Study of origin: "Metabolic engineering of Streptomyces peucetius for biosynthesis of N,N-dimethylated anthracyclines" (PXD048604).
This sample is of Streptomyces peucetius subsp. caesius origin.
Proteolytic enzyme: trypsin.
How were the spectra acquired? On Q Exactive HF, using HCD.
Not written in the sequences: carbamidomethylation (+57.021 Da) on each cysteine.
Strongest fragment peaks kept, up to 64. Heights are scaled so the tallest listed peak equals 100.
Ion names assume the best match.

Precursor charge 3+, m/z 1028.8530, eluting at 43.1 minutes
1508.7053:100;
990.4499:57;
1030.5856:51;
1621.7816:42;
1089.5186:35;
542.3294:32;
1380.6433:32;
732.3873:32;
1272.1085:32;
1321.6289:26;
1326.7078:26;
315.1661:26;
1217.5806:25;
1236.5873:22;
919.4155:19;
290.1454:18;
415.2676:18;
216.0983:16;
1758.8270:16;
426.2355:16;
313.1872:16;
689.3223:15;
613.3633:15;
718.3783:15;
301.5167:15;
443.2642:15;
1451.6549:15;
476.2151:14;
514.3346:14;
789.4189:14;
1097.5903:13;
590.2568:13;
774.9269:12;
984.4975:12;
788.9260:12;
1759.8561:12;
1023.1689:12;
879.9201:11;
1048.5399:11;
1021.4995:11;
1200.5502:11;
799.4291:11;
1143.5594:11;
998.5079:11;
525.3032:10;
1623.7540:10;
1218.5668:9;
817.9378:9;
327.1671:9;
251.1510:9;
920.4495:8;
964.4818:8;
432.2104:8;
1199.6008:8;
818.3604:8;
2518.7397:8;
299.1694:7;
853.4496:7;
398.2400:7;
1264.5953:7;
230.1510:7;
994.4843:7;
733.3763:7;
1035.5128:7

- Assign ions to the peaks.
  216.0983 is internal-TN, 230.1510 is b2, 251.1510 is internal-HI, 290.1454 is y2, 299.1694 is internal-QVA, 313.1872 is internal-NVV, 315.1661 is internal-TNV, 327.1671 is b3-NH3, 415.2676 is a4, 426.2355 is b4-NH3, 443.2642 is b4, 476.2151 is y4, 514.3346 is a5, 525.3032 is b5-NH3, 542.3294 is b5, 590.2568 is y5, 613.3633 is b6, 689.3223 is y6, 732.3873 is b15^2, 788.9260 is b16^2, 799.4291 is b8, 818.3604 is y7, 853.4496 is b9-NH3, 879.9201 is y16^2, 919.4155 is y8, 984.4975 is b11, 990.4499 is y9, 994.4843 is y18^2, 998.5079 is b20^2, 1023.1689 is p-NH3^3, 1089.5186 is y10, 1097.5903 is b12, 1143.5594 is y22^2, 1200.5502 is y11-NH3, 1217.5806 is y11, 1236.5873 is y24^2, 1272.1085 is y25^2, 1321.6289 is y26^2, 1326.7078 is b14, 1380.6433 is y12, 1451.6549 is y13, 1508.7053 is y14, 1621.7816 is y15, 1758.8270 is y16

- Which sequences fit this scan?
  KTNVVAGEAGGITQHIGAYQVATEVNGEDR, probability 99%

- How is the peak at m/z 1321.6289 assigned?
  m/z 1321.6289, ion y26^2, the last 26 residues (VAGEAGGITQHIGAYQVATEVNGEDR), charge 2+.

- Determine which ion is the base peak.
  Ion: y14. m/z: 1508.7053. Corresponds to the last 14 residues (GAYQVATEVNGEDR), charge 1+.

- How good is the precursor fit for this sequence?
  From the calculated m/z, 1028.8497, an error of +3.2 ppm follows.

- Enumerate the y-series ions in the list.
  y2, y4, y5, y6, y7, y8, y9, y10, y11, y12, y13, y14, y15, y16, y18, y22, y24, y25 and y26.